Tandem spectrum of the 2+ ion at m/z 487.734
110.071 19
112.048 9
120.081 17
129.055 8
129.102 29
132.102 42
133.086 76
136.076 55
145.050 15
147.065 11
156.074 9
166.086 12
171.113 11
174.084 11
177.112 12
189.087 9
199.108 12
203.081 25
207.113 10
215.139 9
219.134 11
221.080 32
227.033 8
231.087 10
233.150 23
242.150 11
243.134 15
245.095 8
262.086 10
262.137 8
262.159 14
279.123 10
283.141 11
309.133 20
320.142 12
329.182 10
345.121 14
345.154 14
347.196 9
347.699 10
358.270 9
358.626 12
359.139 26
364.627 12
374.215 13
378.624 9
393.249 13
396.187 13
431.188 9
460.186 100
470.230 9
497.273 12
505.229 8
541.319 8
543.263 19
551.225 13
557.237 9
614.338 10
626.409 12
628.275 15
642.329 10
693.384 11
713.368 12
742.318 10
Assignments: 132.102 y_1 +I | 233.150 y_2 +T | 347.196 y_3 +N | 199.108 b_2 +TP | 460.186 b_4 +M[+15.9949]N | 557.237 b_5 +P | 628.275 b_6 +A | 742.318 b_7 +N | 215.139 y_2-18 | 329.182 y_3-18 | 497.273 y_5-18 | 396.187 b_4-64 | 171.113 a_2 | 283.141 int NPA | 359.139 int PM[+15.9949]N
Candidates, best first:
- TPM[+15.9949]NPANTI, 0.99
Modified residues: oxidation on M3
Matched intensity: 30%
Bond coverage: 6 of 8
Protein match: RNA polymerase II elongation factor ELL2 (ELL2, O00472)
Residues: 184-192
Species: Homo sapiens
Precursor neutral mass: 973.453 Da

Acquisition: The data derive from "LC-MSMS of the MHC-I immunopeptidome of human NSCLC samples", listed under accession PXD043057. Biological source: Homo sapiens. Experimental condition: material: lung tumor tissue; clinical group: non-small cell lung carcinoma; extract: MHC class I immunoprecipitation (W6/32), eluted peptides. Peptides analyzed as is, no protease digest. Data were collected on orbitrap.